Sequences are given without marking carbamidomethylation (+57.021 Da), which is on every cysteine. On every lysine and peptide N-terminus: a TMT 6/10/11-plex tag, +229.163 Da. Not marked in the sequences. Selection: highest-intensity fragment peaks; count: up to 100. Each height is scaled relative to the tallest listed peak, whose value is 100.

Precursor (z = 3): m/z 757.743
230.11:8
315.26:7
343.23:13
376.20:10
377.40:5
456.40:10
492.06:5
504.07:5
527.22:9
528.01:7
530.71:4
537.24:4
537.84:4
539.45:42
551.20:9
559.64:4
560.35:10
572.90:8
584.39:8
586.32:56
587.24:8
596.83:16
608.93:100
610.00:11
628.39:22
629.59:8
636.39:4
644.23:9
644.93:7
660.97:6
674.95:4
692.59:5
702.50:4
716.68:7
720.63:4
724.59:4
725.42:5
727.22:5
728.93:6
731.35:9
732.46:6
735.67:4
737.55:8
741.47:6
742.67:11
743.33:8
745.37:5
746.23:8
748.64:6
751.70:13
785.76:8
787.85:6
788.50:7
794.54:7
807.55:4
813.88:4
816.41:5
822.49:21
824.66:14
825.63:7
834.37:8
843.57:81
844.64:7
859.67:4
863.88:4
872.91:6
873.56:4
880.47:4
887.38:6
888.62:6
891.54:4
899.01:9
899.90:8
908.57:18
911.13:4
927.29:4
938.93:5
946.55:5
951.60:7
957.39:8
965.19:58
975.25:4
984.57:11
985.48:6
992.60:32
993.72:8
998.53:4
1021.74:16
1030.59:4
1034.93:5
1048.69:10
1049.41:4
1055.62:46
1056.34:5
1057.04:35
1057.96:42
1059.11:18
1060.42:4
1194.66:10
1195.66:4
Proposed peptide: ILATPPQEDAPSVDIANIR + a sodium ion in place of a proton (+21.982 Da) (site open)
How sure: highly likely, 90%
Peak assignments: 586.32 -> y5, 887.38 -> y8 +SVD, 984.57 -> y9 +P, 1055.62 -> y10 +A, 872.91 -> y16++, 908.57 -> y17++ +A, 965.19 -> y18++ +L, 343.23 -> b1 +I, 456.40 -> b2 +L, 527.22 -> b3 +A, 628.39 -> b4 +T, 608.93 -> b9++, 644.23 -> b10++ +A, 785.76 -> b13++ +PSV, 843.57 -> b14++ +D, 992.60 -> b17++ +IAN, 834.37 -> b14-H2O++, 315.26 -> a1, 822.49 -> b6 or y15++, 751.70 -> precursor-H2O+++, 587.24 -> y5 13C, 985.48 -> y9 13C

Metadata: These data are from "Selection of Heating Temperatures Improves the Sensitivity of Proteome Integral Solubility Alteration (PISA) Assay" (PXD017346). Sample: Homo sapiens. Experimental condition: material: cell line lysate. Digest: trypsin. Data were collected with CID fragmentation on Orbitrap Fusion. MS2 resolution: low (0.5 m/z tolerance).